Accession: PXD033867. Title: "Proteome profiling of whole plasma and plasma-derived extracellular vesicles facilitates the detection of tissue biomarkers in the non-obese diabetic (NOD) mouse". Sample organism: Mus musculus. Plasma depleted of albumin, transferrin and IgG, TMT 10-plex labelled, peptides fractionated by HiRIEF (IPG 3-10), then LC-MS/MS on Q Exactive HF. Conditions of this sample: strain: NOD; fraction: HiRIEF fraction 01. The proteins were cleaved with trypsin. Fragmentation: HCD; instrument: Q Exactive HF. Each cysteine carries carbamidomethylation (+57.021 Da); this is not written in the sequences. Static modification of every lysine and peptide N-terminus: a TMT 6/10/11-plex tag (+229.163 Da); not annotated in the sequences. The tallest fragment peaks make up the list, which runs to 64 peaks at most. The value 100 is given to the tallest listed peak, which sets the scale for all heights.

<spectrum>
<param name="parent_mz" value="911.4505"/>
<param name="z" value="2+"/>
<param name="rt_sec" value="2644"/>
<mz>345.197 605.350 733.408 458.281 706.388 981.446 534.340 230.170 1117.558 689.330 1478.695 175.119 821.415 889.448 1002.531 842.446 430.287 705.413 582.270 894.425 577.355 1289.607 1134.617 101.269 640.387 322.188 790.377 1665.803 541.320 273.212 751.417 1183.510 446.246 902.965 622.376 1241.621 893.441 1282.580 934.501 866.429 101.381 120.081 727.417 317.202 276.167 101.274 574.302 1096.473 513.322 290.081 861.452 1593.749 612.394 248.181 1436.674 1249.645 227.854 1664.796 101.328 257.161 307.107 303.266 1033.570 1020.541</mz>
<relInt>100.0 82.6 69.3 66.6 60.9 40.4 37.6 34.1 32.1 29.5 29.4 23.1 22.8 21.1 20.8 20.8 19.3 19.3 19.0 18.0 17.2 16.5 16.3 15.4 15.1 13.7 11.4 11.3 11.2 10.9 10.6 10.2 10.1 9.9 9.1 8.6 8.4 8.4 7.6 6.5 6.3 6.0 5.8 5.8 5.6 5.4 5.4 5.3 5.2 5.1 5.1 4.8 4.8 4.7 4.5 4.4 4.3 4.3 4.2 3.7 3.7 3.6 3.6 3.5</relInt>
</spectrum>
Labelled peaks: y1 175.119, y2 322.188, y4 582.270, y8 981.446, b1 345.197, b3 541.320, b4 640.387, b5 727.417, b4-18 622.376, a1 317.202, a3 513.322, a4 612.394, Imm-F 120.081, cleaved tag 230.170
Top hit: DPVVSNGNLDMEFR
Est. probability: 90%
Formula: C75[13C]4H125N20[15N]O26S
Error: -3.6 ppm
Intensity explained: 26%
Bonds covered: 8 of 13
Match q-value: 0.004
Protein: Phospholipid transfer protein (Pltp, P55065)
Species: Mus musculus
Precursor neutral mass: 1820.886 Da